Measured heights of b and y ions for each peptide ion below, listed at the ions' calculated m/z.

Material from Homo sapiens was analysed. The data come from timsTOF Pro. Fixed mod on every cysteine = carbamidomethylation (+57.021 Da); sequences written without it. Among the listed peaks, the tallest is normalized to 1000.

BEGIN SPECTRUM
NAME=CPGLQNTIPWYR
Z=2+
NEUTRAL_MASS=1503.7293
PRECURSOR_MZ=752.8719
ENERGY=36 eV
258.091 / 89 <b2>
315.112 / 173 <b3>
338.182 / 65 <y2>
428.196 / 100 <b4>
524.262 / 98 <y3>
556.255 / 168 <b5>
621.314 / 1000 <y4>
670.298 / 145 <b6>
734.398 / 141 <y5>
771.345 / 248 <b7>
835.446 / 215 <y6>
884.429 / 238 <b8>
949.489 / 429 <y7>
981.482 / 41 <b9>
1077.548 / 219 <y8>
1167.562 / 53 <b10>
1190.632 / 31 <y9>
1247.653 / 111 <y10>
1344.706 / 43 <y11>
END SPECTRUM

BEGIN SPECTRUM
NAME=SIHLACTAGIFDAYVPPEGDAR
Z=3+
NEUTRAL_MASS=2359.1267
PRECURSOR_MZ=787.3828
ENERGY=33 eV
371.180 / 578 <y7(2+)>
418.204 / 298 <y4>
502.246 / 387 <y9(2+)>
522.303 / 111 <b5>
586.300 / 422 <b11(2+)>
643.814 / 444 <b12(2+)>
644.300 / 200 <y6>
679.332 / 702 <b13(2+)>
682.334 / 253 <b6>
741.353 / 1000 <y7>
760.864 / 351 <b14(2+)>
783.382 / 231 <b7>
789.383 / 578 <y15(2+)>
810.398 / 342 <b15(2+)>
840.421 / 307 <y8>
854.419 / 249 <b8>
911.440 / 351 <b9>
1003.484 / 258 <y9>
1024.524 / 653 <b10>
1171.593 / 529 <b11>
1189.548 / 280 <y11>
1357.657 / 44 <b13>
1520.720 / 413 <b14>
END SPECTRUM

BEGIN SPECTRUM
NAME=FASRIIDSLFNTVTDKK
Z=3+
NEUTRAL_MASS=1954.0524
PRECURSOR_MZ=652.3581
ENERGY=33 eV
219.113 / 653 <b2>
491.282 / 383 <y4>
688.414 / 617 <b6>
691.398 / 461 <y6>
803.441 / 323 <b7>
805.441 / 263 <y7>
890.473 / 240 <b8>
952.510 / 623 <y8>
1003.557 / 1000 <b9>
END SPECTRUM

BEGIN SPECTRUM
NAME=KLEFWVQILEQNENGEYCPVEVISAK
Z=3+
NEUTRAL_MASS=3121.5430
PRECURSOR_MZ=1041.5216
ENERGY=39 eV
418.266 / 461 <y4>
518.297 / 408 <b4>
583.300 / 556 <y10(2+)>
646.377 / 450 <y6>
676.332 / 509 <y12(2+)>
704.377 / 1000 <b5>
707.890 / 657 <b11(2+)>
803.445 / 639 <b6>
829.433 / 509 <b13(2+)>
842.498 / 219 <y8>
914.965 / 290 <b15(2+)>
918.925 / 609 <y16(2+)>
931.504 / 349 <b7>
979.486 / 130 <b16(2+)>
1002.529 / 325 <y9>
1044.588 / 278 <b8>
1061.018 / 53 <b17(2+)>
1141.033 / 367 <b18(2+)>
1157.672 / 497 <b9>
1160.560 / 361 <y20(2+)>
1165.592 / 225 <y10>
1189.560 / 379 <b19(2+)>
1210.094 / 408 <y21(2+)>
1286.714 / 491 <b10>
1303.615 / 385 <b21(2+)>
1351.656 / 657 <y12>
1409.691 / 604 <b23(2+)>
1414.773 / 396 <b11>
END SPECTRUM

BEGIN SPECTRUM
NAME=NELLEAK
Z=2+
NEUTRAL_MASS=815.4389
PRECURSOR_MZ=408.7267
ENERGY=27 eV
244.093 / 1000 <b2>
347.193 / 604 <y3>
357.177 / 721 <b3>
460.277 / 520 <y4>
573.361 / 419 <y5>
599.304 / 481 <b5>
702.403 / 566 <y6>
END SPECTRUM

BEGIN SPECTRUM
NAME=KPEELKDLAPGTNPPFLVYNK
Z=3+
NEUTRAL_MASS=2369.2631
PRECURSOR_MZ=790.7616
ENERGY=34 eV
424.219 / 232 <y3>
484.240 / 208 <b4>
489.276 / 158 <y8(2+)>
512.787 / 223 <b9(2+)>
597.324 / 320 <b5>
640.348 / 279 <b12(2+)>
673.859 / 1000 <y12(2+)>
697.370 / 358 <b13(2+)>
725.419 / 211 <b6>
840.446 / 217 <b7>
880.493 / 208 <y7>
924.499 / 132 <b17(2+)>
977.545 / 211 <y8>
1008.544 / 264 <y18(2+)>
1024.567 / 208 <b9>
1091.588 / 238 <y9>
1121.591 / 217 <y20(2+)>
1192.636 / 155 <y10>
1346.710 / 240 <y12>
1393.732 / 132 <b13>
END SPECTRUM